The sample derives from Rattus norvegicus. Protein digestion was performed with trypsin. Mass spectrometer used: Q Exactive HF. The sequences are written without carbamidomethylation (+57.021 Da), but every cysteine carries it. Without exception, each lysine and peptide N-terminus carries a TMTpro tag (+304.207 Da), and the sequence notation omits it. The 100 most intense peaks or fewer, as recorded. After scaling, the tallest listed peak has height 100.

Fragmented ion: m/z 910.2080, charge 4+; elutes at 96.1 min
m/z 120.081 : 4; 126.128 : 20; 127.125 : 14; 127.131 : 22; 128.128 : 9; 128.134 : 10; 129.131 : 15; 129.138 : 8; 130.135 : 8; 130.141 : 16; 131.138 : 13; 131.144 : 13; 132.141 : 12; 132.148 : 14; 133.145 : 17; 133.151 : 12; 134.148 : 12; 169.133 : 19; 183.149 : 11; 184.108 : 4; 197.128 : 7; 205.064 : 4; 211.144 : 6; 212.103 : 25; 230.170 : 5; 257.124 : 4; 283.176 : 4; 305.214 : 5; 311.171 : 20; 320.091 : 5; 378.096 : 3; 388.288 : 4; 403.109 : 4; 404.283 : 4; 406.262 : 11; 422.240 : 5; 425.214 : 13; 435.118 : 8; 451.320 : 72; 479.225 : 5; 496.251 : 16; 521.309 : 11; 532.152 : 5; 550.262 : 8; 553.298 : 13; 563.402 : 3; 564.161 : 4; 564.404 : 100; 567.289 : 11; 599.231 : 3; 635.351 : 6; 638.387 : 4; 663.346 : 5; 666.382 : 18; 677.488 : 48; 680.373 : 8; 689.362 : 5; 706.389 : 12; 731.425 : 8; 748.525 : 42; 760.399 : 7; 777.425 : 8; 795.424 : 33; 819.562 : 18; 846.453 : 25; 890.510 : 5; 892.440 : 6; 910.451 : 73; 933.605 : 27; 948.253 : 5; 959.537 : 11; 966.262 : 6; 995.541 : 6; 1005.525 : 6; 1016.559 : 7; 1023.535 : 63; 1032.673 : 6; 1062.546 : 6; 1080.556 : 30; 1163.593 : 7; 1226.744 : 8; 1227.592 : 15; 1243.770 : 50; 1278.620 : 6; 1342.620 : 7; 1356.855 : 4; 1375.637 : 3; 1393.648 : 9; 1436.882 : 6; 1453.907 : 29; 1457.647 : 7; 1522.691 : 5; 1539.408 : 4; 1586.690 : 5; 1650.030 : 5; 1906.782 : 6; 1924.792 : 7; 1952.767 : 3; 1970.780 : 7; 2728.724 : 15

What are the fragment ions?
y1 (451.320), y2 (564.404), y3 (677.488), y4 (748.525), y5 (819.562), y6 (933.605), y7 (1032.673), y9 (1243.770), y10 (1356.855), y11 (1453.907), y13 (1650.030), b1 (406.262), b2 (553.298), b3 (666.382), b4 (795.424), b6 (1023.535), b7 (1080.556), b8 (1227.592), b9 (1342.620), b10 (1457.647), b11 (1586.690), y9-NH3 (1226.744), y11-NH3 (1436.882), b4-CH4SO (731.425), b5-CH4SO (846.453), b5-H2O (892.440), b6-CH4SO (959.537), b6-H2O (1005.525), b7-CH4SO (1016.559), b7-H2O (1062.546), b8-CH4SO (1163.593), b9-CH4SO (1278.620), b10-CH4SO (1393.648), b11-CH4SO (1522.691), b15-CH4SO (1924.792), b15-H2O (1970.780), a3 (638.387), a6 (995.541), PV-CO internal (169.133), PL-CO internal (183.149), PN-CO internal (184.108), PV internal (197.128), GM(+15.99) internal (205.064), PL internal (211.144), PN internal (212.103), NAA internal (257.124), PNV internal (311.171), GM(+15.99)D internal (320.091), M(+15.99)DD internal (378.096), GDDD internal (403.109), PLPN internal (422.240), PNVN internal (425.214), GM(+15.99)DD internal (435.118), PNVNA internal (496.251), PLPNV internal (521.309), PNVNAA internal (567.289), PLPNVN internal (635.351), intact tag (305.214), reporter (126.128), reporter (127.125), reporter (127.131), reporter (128.128), reporter (128.134), reporter (129.131), reporter (129.138), reporter (130.135), reporter (130.141), reporter (131.138), reporter (131.144), reporter (132.141), reporter (132.148), reporter (133.145), reporter (133.151), reporter (134.148)

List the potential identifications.
* TM(+15.99)LEDLGM(+15.99)DDEGDDDPVPLPNVNAAILK, 99%

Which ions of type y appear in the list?
y1, y2, y3, y4, y5, y6, y7, y9, y10, y11 and y13.